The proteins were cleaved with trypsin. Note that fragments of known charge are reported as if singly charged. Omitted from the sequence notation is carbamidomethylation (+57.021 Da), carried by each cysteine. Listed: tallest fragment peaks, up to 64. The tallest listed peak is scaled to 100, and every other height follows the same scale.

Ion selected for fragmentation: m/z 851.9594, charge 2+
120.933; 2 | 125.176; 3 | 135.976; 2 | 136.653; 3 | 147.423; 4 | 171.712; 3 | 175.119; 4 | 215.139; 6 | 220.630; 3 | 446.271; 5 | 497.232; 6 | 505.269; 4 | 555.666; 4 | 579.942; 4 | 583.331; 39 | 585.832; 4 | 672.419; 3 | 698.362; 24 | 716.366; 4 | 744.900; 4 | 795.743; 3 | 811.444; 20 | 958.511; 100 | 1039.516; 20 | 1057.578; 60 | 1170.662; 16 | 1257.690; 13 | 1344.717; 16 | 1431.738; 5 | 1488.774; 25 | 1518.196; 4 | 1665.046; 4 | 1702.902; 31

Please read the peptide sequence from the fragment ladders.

A precursor at m/z 851.9594 with charge 2+ means a neutral mass of 1701.904 Da.

y series from the C-terminal end, starting value H2O + H+ (19.018):
y1 175.119: +156.101 = R
y 446.271: +271.152 = an open gap
y 583.331: +137.060 = H
y 698.362: +115.031 = D
y 811.444: +113.082 = L/I
y 958.511: +147.067 = F
y 1057.578: +99.067 = V
y 1170.662: +113.084 = L/I
y 1257.690: +87.028 = S
y 1344.717: +87.027 = S
y 1431.738: +87.021 = S
y 1488.774: +57.036 = G
How far from the last y ion to MH+? 214.14 = maybe L/I + T; order not shown

Putting the steps together: [214.14 Da]GSSSLVFLDH[271.152 Da]R. This is not a full sequence. L stands for leucine or isoleucine, which have the same mass.

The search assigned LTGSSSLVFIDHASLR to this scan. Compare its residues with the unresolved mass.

The gap of 214.14 is LT, calculated 214.132.
The gap of 271.152 is ASL, calculated 271.153.
Peptide mass: 1701.905 Da (calculated).

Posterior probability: 99%
Peak assignments:
y(1)	175.119
b(2)	215.139
y(4)	446.271
y(5)	583.331
y(10)^2+	585.832
y(6)	698.362
y(14)^2+	744.900
y(7)	811.444
y(8)	958.511
y(9)	1057.578
y(10)	1170.662
y(11)	1257.690
y(12)	1344.717
y(13)	1431.738
y(14)	1488.774
p	1702.902